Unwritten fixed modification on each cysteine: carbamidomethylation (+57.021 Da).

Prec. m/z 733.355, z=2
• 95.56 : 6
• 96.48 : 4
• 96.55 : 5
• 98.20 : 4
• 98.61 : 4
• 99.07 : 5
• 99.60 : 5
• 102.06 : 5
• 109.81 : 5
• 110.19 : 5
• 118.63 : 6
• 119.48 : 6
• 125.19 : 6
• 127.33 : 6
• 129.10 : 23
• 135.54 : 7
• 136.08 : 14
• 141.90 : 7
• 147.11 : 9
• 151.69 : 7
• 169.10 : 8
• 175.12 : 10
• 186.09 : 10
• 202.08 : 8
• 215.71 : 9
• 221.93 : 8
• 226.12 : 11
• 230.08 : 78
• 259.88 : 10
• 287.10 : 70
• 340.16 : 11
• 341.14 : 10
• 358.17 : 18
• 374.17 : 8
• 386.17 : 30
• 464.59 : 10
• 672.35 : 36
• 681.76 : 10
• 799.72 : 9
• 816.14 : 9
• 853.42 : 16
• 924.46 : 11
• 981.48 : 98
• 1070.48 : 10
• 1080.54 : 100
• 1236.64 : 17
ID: NDGVVGAYW[Oxidation]EIAR - more likely than not
Neutral mass: 1464.695 Da
Fragment matches: imm(E) 102.06; imm(Y) 136.08; y1 175.12; a2 202.08; b2 230.08; b3 287.10; a4 358.17; b4 386.17; y5-H2O 672.35; y6 853.42; y7 924.46; y8 981.48; y9 1080.54; y11 1236.64

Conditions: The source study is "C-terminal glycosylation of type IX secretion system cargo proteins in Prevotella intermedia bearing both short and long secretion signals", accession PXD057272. The biological source of the sample is Prevotella intermedia ATCC 25611 = DSM 20706. The sample: strain: ATCC 25611; medium: brain-heart infusion and tryptic soy broth with hemin, vitamin K and cysteine; time: 24 h growth. For digestion, trypsin was used. The spectra were recorded on Orbitrap Fusion Lumos.